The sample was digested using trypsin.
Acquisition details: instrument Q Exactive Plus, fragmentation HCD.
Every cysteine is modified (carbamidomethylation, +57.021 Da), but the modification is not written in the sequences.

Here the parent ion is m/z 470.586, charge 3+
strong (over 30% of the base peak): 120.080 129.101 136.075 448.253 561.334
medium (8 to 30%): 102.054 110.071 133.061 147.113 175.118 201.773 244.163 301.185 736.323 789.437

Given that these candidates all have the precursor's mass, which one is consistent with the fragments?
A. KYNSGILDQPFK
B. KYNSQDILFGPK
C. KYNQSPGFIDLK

(B)

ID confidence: near certain
Peak identities: 120.080 [Imm-F], 129.101 [y1-H2O], 136.075 [Imm-Y], 147.113 [y1], 244.163 [y2], 301.185 [y3], 448.253 [y4], 561.334 [y5], 736.323 [b6], 789.437 [y7]